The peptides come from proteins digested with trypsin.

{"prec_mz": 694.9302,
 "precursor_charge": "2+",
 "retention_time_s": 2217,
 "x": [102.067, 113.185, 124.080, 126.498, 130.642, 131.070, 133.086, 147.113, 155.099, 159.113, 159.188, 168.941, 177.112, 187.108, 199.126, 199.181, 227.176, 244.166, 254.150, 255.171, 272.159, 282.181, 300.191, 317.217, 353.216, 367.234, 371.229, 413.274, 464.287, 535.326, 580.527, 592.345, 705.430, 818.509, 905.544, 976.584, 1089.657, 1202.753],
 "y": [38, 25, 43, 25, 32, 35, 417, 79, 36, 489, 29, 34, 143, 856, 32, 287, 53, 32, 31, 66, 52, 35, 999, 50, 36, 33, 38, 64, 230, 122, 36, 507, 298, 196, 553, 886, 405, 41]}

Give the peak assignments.
m/z 147.11: y1
m/z 159.11: a2
m/z 187.11: b2
m/z 199.18: internal-LI-CO
m/z 227.18: internal-LI
m/z 254.15: internal-IAS-H2O
m/z 272.16: internal-IAS
m/z 282.18: b3-H2O
m/z 300.19: b3
m/z 317.22: y3
m/z 353.22: y7++
m/z 371.23: internal-SLLG
m/z 413.27: b4
m/z 464.29: y4
m/z 535.33: y5
m/z 592.35: y6
m/z 705.43: y7
m/z 818.51: y8
m/z 905.54: y9
m/z 976.58: y10
m/z 1089.66: y11
m/z 1202.75: y12

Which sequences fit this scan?
SVLIASLLGAFGLK [0.99]